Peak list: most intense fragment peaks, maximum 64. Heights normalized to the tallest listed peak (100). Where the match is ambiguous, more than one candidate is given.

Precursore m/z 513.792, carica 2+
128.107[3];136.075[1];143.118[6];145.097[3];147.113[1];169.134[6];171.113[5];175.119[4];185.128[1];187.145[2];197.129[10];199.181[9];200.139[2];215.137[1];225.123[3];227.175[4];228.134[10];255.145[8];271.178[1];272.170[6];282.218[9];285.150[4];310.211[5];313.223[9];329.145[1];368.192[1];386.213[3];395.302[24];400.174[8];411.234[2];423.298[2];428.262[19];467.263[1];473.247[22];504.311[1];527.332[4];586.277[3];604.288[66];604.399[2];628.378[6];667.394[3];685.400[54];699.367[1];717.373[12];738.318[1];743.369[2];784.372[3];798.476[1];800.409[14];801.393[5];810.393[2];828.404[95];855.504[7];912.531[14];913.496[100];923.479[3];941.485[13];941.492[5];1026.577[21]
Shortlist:
1) IIT[Dehydrated]IMSNPR - 90%
Formula: C45H79N13O12S | Calculated monoisotopic mass: 1025.5692 Da | Share of listed intensity explained: 52% | Bond coverage: 8 of 8 | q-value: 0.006 | From protein: Small ribosomal subunit protein uS13 (LOC113493481, A0A2H4WW82) | Observed mass: 1025.569 Da | Order taken from the database: none
Annotation: 913.496 -> y8 | 604.288 -> y5 | 395.302 -> a4 | 473.247 -> y4 | 1026.577 -> precursor | 800.409 -> y7 | 717.373 -> y6 | 197.129 -> int(IT[Dehydrated]) | 282.218 -> a3 | 199.181 -> a2 | 255.145 -> y2-17 | 272.170 -> y2 | 169.134 -> int(IT[Dehydrated]-28) | 310.211 -> b3 | 175.119 -> y1 | 227.175 -> b2 | 586.277 -> y5-18 | 386.213 -> y3 | 423.298 -> b4 | 699.367 -> y6-18

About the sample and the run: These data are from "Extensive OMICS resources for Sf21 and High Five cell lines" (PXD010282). Species in the dataset: Spodoptera frugiperda and Trichoplusia ni. Sample details: strain: High Five; material: cells; extract: tryptic peptides, high pH reversed-phase prefractionated; method: MaxQuant Andromeda peak list, HCD FTMS. Digestion was done with trypsin. These are deconvoluted peaks, so an ion of higher charge, the precursor included, can appear at its 1+ m/z.